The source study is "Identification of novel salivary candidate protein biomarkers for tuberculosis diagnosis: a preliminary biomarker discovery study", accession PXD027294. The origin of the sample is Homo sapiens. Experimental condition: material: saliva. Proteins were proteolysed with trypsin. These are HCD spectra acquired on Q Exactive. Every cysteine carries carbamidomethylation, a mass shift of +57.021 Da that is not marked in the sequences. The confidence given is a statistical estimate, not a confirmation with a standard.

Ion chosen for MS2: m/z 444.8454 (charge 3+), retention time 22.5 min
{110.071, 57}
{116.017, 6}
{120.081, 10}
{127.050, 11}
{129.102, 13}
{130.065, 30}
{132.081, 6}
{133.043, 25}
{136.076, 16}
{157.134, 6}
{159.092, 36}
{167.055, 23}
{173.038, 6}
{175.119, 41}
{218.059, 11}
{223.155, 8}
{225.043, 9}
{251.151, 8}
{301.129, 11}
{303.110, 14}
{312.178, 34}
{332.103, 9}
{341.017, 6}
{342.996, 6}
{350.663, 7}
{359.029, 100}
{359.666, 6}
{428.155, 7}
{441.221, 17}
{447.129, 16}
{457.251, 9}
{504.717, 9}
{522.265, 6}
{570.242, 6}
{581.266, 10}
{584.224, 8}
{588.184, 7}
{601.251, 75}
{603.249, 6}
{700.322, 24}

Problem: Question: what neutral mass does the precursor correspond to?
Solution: 1331.514 Da, obtained as 3 × (m/z − 1.00728).

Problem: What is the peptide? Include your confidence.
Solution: CGNDWVCEHR
P(correct): 0.99
Other contenders: none in contention

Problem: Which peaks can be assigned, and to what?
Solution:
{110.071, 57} imm(H)
{116.017, 6} unassigned
{120.081, 10} unassigned
{127.050, 11} unassigned
{129.102, 13} unassigned
{130.065, 30} unassigned
{132.081, 6} unassigned
{133.043, 25} a1
{136.076, 16} unassigned
{157.134, 6} unassigned
{159.092, 36} imm(W)
{167.055, 23} unassigned
{173.038, 6} unassigned
{175.119, 41} y1
{218.059, 11} b2
{223.155, 8} unassigned
{225.043, 9} unassigned
{251.151, 8} unassigned
{301.129, 11} y4(2+)
{303.110, 14} unassigned
{312.178, 34} y2
{332.103, 9} b3
{341.017, 6} unassigned
{342.996, 6} unassigned
{350.663, 7} y5(2+)
{359.029, 100} unassigned
{359.666, 6} unassigned
{428.155, 7} unassigned
{441.221, 17} y3
{447.129, 16} b4
{457.251, 9} unassigned
{504.717, 9} unassigned
{522.265, 6} unassigned
{570.242, 6} unassigned
{581.266, 10} unassigned
{584.224, 8} y4-NH3
{588.184, 7} unassigned
{601.251, 75} y4
{603.249, 6} unassigned
{700.322, 24} y5

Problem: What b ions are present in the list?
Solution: b2, b3 and b4.

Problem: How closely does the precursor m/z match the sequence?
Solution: Error +0.6 ppm vs. calculated m/z 444.8451.

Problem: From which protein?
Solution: Pancreatic alpha-amylase (AMY2A, P04746), residues 393 to 402; number of other genes with the same peptide: 2.

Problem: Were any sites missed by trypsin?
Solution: Count: 0.